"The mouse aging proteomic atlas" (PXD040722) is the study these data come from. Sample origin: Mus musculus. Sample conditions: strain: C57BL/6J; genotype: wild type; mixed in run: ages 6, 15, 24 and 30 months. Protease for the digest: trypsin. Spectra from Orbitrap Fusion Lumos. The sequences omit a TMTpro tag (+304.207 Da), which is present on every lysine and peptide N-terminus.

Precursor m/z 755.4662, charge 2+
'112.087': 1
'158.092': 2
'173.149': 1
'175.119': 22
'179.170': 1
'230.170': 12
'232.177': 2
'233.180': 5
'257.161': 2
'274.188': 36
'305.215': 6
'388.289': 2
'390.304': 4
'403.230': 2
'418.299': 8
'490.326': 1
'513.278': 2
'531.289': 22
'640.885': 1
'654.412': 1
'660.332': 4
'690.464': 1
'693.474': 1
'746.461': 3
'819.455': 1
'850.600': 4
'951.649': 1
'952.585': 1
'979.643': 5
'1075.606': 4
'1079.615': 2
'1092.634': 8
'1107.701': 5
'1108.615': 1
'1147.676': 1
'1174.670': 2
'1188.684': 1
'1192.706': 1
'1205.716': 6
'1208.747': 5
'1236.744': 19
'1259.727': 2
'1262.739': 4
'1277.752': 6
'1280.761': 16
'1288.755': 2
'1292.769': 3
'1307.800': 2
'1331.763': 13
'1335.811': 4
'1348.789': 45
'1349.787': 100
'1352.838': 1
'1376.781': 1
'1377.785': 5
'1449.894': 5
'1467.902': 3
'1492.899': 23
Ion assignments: 175.119 y1 +R; 274.188 y2 +V; 403.230 y3 +E; 531.289 y4 +Q; 660.332 y5 +E; 1092.634 y6 +K; 418.299 b1 +L; 850.600 b2 +K; 979.643 b3 +E; 1107.701 b4 +Q; 1236.744 b5 +E; 1335.811 b6 +V; 158.092 y1-NH3; 257.161 y2-NH3; 513.278 y4-H2O; 1075.606 y6-NH3; 390.304 a1; 951.649 a3; 1208.747 a5; 746.461 parent-H2O++; 819.455 internal-KEQE; 112.087 R-NH3 immonium; 305.215 tag ion
Putative peptide: LKEQEVR 99%
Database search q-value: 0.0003 | Protein's organism: Mus musculus | Precursor neutral mass: 1508.918 Da | Order not shown by the fragments: none